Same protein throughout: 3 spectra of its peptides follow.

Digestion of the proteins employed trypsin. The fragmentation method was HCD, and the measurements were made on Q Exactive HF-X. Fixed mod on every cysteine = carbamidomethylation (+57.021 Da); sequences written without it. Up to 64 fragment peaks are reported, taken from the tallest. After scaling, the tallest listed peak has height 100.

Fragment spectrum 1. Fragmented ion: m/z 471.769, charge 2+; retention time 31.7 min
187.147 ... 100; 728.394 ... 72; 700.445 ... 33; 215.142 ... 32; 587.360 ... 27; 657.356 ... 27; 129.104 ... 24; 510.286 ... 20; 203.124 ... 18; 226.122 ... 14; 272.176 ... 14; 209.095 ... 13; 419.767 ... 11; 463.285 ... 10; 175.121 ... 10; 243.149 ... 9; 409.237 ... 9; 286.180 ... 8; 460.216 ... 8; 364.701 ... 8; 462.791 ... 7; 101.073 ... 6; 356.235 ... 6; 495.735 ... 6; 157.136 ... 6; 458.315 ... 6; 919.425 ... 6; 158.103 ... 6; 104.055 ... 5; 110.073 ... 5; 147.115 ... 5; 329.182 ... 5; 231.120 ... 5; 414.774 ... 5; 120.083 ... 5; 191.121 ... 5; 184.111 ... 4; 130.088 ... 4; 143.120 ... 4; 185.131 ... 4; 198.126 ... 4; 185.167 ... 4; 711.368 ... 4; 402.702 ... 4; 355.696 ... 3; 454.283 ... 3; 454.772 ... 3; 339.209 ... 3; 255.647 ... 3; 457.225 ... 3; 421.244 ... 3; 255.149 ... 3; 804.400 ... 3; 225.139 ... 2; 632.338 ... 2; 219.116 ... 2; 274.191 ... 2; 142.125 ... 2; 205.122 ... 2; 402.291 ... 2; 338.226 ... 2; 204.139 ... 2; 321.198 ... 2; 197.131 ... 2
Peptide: TLAFTHPR, probability 0.99
Ion assignments: 175.121 is y1; 272.176 is y2; 409.237 is y3; 510.286 is y4; 255.647 is y4 2+; 657.356 is y5; 329.182 is y5 2+; 728.394 is y6; 364.701 is y6 2+; 421.244 is y7 2+; 215.142 is b2; 286.180 is b3; 255.149 is y2-NH3; 711.368 is y6-NH3; 355.696 is y6-H2O 2+; 197.131 is b2-H2O; 187.147 is a2; 157.136 is internal-LA-CO; 185.131 is internal-LA; 191.121 is internal-AF-CO; 219.116 is internal-AF; 457.225 is internal-AFTH; 110.073 is Imm-H; 120.083 is Imm-F

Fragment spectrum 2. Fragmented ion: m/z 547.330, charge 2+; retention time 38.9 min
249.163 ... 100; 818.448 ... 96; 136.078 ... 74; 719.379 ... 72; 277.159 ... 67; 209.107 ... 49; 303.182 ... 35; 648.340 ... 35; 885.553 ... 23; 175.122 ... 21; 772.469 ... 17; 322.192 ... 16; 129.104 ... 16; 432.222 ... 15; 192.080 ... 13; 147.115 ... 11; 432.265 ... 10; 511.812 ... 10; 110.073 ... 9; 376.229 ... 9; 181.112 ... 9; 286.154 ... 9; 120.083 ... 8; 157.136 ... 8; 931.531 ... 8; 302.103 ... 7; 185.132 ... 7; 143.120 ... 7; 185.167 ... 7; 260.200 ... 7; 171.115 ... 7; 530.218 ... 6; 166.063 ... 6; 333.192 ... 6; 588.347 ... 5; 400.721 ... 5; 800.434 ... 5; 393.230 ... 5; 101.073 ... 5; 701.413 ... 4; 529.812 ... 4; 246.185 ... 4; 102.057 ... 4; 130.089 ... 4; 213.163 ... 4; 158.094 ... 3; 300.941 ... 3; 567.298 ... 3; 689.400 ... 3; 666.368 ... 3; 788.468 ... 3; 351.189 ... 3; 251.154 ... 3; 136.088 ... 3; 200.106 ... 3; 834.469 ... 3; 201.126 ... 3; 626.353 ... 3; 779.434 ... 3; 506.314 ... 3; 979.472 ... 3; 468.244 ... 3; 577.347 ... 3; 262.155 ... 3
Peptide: AHLALAQELK, probability 0.99
Ion assignments: 147.115 is y1; 260.200 is y2; 588.347 is y5; 772.469 is y7; 885.553 is y8; 511.812 is y9 2+; 209.107 is b2; 322.192 is b3; 393.230 is b4; 506.314 is b5; 577.347 is b6; 834.469 is b8; 129.104 is y1-H2O; 130.089 is y1-NH3; 181.112 is a2; 101.073 is Imm-Q; 102.057 is Imm-E; 110.073 is Imm-H
Probably mixed in: YLVATDVASR [z=2] - 175.122 is y1; 262.155 is y2; 277.159 is b2; 333.192 is y3; 376.229 is b3; 432.265 is y4; 648.340 is y6; 719.379 is y7; 818.448 is y8; 931.531 is y9

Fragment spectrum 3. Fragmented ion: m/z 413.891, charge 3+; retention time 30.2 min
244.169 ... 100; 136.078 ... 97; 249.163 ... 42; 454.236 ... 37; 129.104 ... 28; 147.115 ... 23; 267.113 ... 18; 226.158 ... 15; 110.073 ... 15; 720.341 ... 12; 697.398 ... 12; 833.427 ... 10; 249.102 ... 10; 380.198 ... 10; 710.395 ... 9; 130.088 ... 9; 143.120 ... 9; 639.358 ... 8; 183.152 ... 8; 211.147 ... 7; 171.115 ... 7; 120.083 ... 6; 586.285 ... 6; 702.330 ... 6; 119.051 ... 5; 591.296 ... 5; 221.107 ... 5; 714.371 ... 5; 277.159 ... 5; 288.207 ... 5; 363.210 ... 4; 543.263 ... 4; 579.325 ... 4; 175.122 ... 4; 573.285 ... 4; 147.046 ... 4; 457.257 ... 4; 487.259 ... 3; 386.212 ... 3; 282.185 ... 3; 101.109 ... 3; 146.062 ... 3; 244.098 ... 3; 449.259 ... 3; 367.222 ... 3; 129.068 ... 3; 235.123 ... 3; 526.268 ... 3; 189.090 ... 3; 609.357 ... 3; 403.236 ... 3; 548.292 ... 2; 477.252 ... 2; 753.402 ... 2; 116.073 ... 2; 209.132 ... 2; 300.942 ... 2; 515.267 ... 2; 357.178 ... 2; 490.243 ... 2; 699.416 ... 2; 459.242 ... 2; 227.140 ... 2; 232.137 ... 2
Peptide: YIEHPLAGDPK, probability 0.99
Ion assignments: 147.115 is y1; 244.169 is y2; 487.259 is y5; 697.398 is y7; 277.159 is b2; 543.263 is b4; 753.402 is b6; 129.104 is y1-H2O; 130.088 is y1-NH3; 226.158 is y2-H2O; 227.140 is y2-NH3; 249.163 is a2; 515.267 is a4; 129.068 is internal-AG; 183.152 is internal-PL-CO; 211.147 is internal-PL; 235.123 is internal-HP; 244.098 is internal-AGD; 249.102 is internal-EH-H2O; 267.113 is internal-EH; 282.185 is internal-PLA; 380.198 is internal-IEH; 454.236 is internal-PLAGD; 477.252 is internal-IEHP; 101.109 is Imm-K; 110.073 is Imm-H; 136.078 is Imm-Y

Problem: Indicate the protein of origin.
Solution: Pseudouridine synthase (rluD, A0A1D2LDF9, Brochothrix thermosphacta).

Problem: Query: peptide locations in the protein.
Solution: AHLALAQELK (153-162), YIEHPLAGDPK (242-252), TLAFTHPR (270-277).

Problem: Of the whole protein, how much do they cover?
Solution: Out of 310 residues, 29; that is 9%.